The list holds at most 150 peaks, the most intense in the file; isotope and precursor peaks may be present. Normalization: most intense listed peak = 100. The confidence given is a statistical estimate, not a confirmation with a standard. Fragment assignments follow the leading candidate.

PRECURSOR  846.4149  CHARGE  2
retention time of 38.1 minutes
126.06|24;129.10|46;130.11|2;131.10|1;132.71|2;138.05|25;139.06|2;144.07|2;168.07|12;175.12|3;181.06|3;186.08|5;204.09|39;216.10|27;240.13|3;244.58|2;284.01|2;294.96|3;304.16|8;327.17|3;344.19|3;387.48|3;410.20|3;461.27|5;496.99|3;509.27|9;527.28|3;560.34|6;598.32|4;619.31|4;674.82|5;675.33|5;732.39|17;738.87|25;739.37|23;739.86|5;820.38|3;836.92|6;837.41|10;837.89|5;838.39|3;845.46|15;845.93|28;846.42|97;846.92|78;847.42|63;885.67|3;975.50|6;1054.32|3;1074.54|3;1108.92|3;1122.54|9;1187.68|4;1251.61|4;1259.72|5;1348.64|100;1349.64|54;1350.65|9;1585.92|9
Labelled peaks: 175.12 y1, 216.10 b2, 304.16 y2, 327.17 b3-NH3, 344.19 b3, 619.31 y5, 674.82 y11 2+, 675.33 y11 2+ 13C, 732.39 y6, 738.87 y12 2+, 739.37 y12 2+ 13C, 837.41 prec-H2O 2+, 837.89 prec-NH3 2+, 838.39 prec-NH3 2+ 13C, 846.42 prec 2+, 846.92 prec 2+ 13C, 847.42 prec 2+ 13C2, 1122.54 y9, 1348.64 y11, 1349.64 y11 13C, 1350.65 y11 13C2
Candidate peptides: {"SQKPEFQDLSVEER": "99%"}
Chemical formula: C72H114N20O27
Calculated mass: 1690.8162 Da
Explained intensity: 64%
Bond coverage: 7 of 13
Species: Homo sapiens
Observed mass: 1690.815 Da

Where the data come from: Origin (species): Homo sapiens. Fragmentation | HCD.